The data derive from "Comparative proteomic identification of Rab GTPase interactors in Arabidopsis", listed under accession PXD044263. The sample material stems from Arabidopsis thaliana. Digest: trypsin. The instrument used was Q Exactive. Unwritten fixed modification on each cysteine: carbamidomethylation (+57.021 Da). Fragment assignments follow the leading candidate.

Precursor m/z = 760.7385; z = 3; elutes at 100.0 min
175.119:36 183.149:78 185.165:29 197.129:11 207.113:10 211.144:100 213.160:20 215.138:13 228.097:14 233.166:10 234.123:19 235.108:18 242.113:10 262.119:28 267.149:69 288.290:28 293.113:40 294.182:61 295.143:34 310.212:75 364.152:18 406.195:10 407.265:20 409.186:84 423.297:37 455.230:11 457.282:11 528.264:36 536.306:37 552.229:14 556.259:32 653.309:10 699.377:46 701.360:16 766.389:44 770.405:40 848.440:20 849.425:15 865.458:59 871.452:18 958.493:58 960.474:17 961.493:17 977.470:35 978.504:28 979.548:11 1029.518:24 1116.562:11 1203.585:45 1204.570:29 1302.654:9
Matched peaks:
294.182: y(2)+ +FK
407.265: y(3)+ +I
536.306: y(4)+ +E
699.377: y(5)+ +Y
770.405: y(6)+ +A
871.452: y(7)+ +T
958.493: y(8)+ +S
1029.518: y(9)+ +A
1116.562: y(10)+ +S
1203.585: y(11)+ +S
1302.654: y(12)+ +V
295.143: b(2)+ +FF
409.186: b(3)+ +N
556.259: b(4)+ +F
653.309: b(5)+ +P
766.389: b(6)+ +I
865.458: b(7)+ +V
848.440: b(7)-NH3+
267.149: a(2)+
183.149: internal PI-CO
185.165: internal IV-CO
207.113: internal AY-CO
211.144: internal PI
213.160: internal IV
234.123: internal FN-CO
235.108: internal AY
262.119: internal FN
293.113: internal YE
310.212: internal PIV
364.152: internal AYE
406.195: internal YEI
423.297: internal PIVL
457.282: internal FPIV
Peptide call: FFNFPIVLVSSASTAYEIFK
Confidence in the match: 99%
Modifications: none; Theoretical neutral mass: 2279.1878 Da; Precursor error: +2.6 ppm; Cleavages seen: 17 of 19; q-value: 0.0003; Order not fixed by the main ion series: F19-K20